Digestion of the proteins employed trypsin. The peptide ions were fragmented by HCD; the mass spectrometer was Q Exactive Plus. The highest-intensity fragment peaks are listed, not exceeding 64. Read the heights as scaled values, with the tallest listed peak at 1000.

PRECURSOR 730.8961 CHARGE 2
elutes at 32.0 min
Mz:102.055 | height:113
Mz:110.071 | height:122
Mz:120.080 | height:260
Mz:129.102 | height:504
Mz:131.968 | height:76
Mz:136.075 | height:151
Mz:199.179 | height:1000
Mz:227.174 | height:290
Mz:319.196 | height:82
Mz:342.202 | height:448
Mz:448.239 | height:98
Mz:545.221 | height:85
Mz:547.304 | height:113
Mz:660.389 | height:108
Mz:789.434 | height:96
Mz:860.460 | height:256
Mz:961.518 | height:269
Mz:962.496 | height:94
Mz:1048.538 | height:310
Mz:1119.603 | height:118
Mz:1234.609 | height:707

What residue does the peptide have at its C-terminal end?
Lysine [K].

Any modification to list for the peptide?
No, none.

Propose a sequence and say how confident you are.
LIDASTAEIVETAK
Assignment confidence: 99%

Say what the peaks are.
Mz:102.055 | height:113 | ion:imm. E
Mz:110.071 | height:122 | ion:n/a
Mz:120.080 | height:260 | ion:n/a
Mz:129.102 | height:504 | ion:y1-H2O
Mz:131.968 | height:76 | ion:n/a
Mz:136.075 | height:151 | ion:n/a
Mz:199.179 | height:1000 | ion:a2
Mz:227.174 | height:290 | ion:b2
Mz:319.196 | height:82 | ion:y3
Mz:342.202 | height:448 | ion:b3
Mz:448.239 | height:98 | ion:y4
Mz:545.221 | height:85 | ion:n/a
Mz:547.304 | height:113 | ion:y5
Mz:660.389 | height:108 | ion:y6
Mz:789.434 | height:96 | ion:y7
Mz:860.460 | height:256 | ion:y8
Mz:961.518 | height:269 | ion:y9
Mz:962.496 | height:94 | ion:n/a
Mz:1048.538 | height:310 | ion:y10
Mz:1119.603 | height:118 | ion:y11
Mz:1234.609 | height:707 | ion:y12

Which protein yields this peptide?
Small ribosomal subunit protein uS10 (rpsJ, Q9KNY3), residues 17 to 30.